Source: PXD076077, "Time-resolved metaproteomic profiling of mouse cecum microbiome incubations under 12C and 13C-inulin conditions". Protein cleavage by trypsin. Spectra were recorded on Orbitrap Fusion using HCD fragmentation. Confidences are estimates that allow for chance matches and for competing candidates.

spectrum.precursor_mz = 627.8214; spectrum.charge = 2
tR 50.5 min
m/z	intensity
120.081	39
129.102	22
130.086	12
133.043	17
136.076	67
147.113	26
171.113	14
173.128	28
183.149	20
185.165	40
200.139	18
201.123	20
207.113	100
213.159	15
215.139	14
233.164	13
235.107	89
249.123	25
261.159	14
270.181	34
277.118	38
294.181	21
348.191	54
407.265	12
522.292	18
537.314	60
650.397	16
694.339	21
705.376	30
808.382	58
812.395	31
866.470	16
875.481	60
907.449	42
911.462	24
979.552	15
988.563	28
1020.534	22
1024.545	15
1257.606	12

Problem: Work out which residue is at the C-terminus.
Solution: It is lysine (K).

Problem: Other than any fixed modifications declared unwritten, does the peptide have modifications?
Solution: The answer is yes: deamidation on N7.

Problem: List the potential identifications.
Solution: AYLVNGN[+0.9840]DIFK
Assignment confidence: 0.90
Other possibilities: AYLVN[+0.9840]GNDIFK, 0.05
The site of the modification is ambiguous.

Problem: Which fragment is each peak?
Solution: {"y1": 147.113, "y2": 294.181, "y3": 407.265, "y4": 522.292, "y6": 694.339, "y7": 808.382, "y8": 907.449, "y9": 1020.534, "b2": 235.107, "b3": 348.191, "y1-H2O": 129.102, "y1-NH3": 130.086, "a2": 207.113, "int. LV-CO": 185.165, "int. LV": 213.159, "int. IF-CO": 233.164, "int. IF": 261.159, "imm(F)": 120.081, "imm(Y)": 136.076}

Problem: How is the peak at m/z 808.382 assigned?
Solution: m/z 808.382: y7, the last 7 residues (NGNDIFK), charge 1+.